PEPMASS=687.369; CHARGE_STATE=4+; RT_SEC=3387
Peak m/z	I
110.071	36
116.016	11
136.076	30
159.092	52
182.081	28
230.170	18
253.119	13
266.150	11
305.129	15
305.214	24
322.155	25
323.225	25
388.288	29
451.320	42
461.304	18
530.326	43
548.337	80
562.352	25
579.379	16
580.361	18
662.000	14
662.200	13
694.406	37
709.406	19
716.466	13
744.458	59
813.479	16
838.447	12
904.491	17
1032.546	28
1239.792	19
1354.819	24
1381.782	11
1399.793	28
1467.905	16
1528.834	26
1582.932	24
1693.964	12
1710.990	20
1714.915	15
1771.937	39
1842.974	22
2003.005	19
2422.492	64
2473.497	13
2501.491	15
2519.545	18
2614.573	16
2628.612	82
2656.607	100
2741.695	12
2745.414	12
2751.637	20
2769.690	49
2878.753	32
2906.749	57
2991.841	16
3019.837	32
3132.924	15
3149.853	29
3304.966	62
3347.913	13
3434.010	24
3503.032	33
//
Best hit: [+304.2071]-GVSPVC[+57.0215]AGWEK[+304.2071]EEEEK[+304.2071]
Confidence in the match: confident, 99%
Other possibilities: -
Modifications: a TMTpro tag on the N-terminus, carbamidomethylation on C6, a TMTpro tag on K11 and a TMTpro tag on K16; Chemical formula: C102[13C]21H195N23[15N]6O38S; Calculated mass: 2745.4465 Da; Cleavages seen: 12 of 15; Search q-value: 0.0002; Taxon: Rattus norvegicus
Assignments: 159.092: Imm-W, 305.214: tag ion, 451.320: y1+, 461.304: b2+, 530.326: b3-H2O+, 548.337: b3+, 562.352: y2-H2O+, 580.361: y2+, 709.406: y3+, 716.466: a5+, 744.458: b5+, 838.447: y4+, 904.491: b6+, 1032.546: b8+, 1381.782: y6-H2O+, 1399.793: y6+, 1528.834: y7+, 1714.915: y8+, 1771.937: y9+, 1842.974: y10+, 2003.005: y11+

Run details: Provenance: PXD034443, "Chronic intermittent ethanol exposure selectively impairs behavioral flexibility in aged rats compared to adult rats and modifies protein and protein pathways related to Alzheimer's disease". Taxonomy: Rattus norvegicus. Conditions of this sample: material: hippocampus; time: young adult (8 weeks old at start); tmt mix: ethanol gavage and water gavage rats; fraction: 23. Digestion enzyme: trypsin. Measurements were performed with Q Exactive HF as the instrument.